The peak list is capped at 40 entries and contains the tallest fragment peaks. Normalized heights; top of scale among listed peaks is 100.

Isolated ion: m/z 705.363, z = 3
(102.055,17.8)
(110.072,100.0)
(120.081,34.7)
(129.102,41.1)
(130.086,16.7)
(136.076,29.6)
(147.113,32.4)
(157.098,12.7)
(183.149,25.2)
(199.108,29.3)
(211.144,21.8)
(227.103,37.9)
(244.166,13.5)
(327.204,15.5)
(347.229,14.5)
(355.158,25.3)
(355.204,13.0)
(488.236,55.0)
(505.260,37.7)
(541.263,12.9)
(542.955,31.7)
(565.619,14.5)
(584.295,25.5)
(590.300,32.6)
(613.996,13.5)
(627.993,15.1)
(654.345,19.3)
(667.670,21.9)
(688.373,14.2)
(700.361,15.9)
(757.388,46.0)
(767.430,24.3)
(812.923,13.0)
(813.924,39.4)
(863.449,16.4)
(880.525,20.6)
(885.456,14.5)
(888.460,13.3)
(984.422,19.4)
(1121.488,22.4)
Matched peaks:
y5+	488.236
y10+	984.422
y11+ +H	1121.488
y19+++	667.670
b2+ +IP	211.144
b6+	654.345
b7+ +L	767.430
b13++	688.373
b15++ +HN	813.924
a2+	183.149
int(PEQSV)	541.263
immonium E	102.055
immonium H	110.072
Leading candidate: IPEQSVLLLHACAHNPTGVD
Match confidence: probable, 90%
Close rivals: none
Molecular formula: C92H148N26O29S
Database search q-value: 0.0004
Precursor neutral mass: 2113.067 Da
Order not fixed by the main ion series: E3-V6, A11-A13, H14-N15, P16-D20

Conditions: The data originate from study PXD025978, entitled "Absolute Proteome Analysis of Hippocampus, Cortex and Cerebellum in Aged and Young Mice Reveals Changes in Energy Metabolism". The sample was taken from Mus musculus. Sample details: strain: C57BL/10J; extract: SDS lysate, MED FASP LysC and trypsin digest. The peptides result from digestion with trypsin. Recorded with HCD fragmentation (instrument: Q Exactive HF).